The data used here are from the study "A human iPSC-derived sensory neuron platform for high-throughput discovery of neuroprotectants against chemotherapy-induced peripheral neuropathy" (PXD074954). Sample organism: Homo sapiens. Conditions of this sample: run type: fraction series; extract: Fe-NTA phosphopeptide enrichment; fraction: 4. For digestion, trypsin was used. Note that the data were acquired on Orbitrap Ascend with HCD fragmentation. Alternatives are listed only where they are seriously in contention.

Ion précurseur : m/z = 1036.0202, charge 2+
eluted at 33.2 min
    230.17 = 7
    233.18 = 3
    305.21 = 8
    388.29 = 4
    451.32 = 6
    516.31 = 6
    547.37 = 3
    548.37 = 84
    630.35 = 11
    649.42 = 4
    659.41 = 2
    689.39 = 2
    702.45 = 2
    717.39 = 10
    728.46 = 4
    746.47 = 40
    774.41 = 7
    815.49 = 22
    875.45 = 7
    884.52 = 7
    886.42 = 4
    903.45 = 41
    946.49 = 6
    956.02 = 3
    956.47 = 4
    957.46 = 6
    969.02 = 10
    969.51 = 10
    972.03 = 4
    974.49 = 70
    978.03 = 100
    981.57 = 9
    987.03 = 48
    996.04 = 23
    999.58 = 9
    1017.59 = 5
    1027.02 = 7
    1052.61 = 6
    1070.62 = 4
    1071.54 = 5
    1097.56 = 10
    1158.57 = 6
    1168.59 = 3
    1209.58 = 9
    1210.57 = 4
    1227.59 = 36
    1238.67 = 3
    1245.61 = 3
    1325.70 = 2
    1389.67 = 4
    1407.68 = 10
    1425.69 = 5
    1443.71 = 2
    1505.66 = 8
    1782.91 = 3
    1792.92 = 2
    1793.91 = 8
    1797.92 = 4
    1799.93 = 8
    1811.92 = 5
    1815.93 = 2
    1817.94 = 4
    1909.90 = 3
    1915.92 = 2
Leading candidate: (+304.21)-PNNSGEAPSS(+79.97)PTPK(+304.21) (confidence 0.90)
Elemental formula: C73[13C]14H142N19[15N]4O32P; Monoisotopic mass: 2070.0280 Da; Intensity explained: 63%; Bond coverage: 12 of 13; Order not fixed by the main ion series: P1-N2
What each peak is:
548.37 y2
974.49 b7
987.03 precursor-H3PO4++
903.45 b6
746.47 y4
1227.59 b10-H3PO4
815.49 y5-H3PO4
630.35 b3
717.39 b4
1097.56 y7
999.58 y7-H3PO4
1505.66 b12-H2O
305.21 whole tag
1027.02 precursor-H2O++
774.41 b5
875.45 a6
516.31 b2
946.49 a7
1158.57 b9
957.46 b7-NH3
451.32 y1
1071.54 b8
1425.69 b12-H3PO4
1070.62 y8-H3PO4
728.46 y4-H2O
956.47 b7-H2O
649.42 y3
886.42 b6-NH3
1168.59 y8
689.39 a4